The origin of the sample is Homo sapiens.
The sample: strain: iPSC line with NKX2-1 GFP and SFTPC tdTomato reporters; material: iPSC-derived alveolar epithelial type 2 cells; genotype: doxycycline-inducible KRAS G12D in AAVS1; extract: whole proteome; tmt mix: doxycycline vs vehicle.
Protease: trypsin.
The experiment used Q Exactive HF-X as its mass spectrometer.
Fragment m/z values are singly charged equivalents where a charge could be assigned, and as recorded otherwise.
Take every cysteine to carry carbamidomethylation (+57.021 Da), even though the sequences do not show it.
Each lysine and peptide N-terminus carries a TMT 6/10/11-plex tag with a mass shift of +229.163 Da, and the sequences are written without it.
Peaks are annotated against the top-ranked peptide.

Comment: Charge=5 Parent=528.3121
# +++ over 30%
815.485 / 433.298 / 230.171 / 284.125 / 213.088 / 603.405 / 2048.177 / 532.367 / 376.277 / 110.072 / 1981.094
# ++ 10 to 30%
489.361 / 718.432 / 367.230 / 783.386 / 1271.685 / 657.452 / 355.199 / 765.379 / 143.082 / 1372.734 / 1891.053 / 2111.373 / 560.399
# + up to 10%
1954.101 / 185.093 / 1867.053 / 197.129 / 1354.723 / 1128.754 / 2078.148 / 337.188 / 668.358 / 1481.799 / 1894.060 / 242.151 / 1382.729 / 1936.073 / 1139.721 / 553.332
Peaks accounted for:
376.277,y1+
489.361,y2+
560.399,y3+
657.452,y4+
1128.754,y6+
367.230,b1+
553.332,b3+
668.358,b4+
783.386,b5+
1271.685,b7+
1372.734,b8+
1867.053,b10+
1981.094,b11+
2078.148,b12+
765.379,b5-H2O+
1354.723,b8-H2O+
110.072,imm H
230.171,tag ion
Assignment: HVSDDMKTHKNPALK
Chance of being right: 0.99
Modifications: only the fixed ones | Elemental formula: C105[13C]16H201N27[15N]4O31S | Error: -0.1 ppm | Share of listed intensity explained: 40% | Bonds covered: 12 of 14 | From protein: Adenylyl cyclase-associated protein 1 (CAP1, Q01518) | Residues: 273-287 | Species: Homo sapiens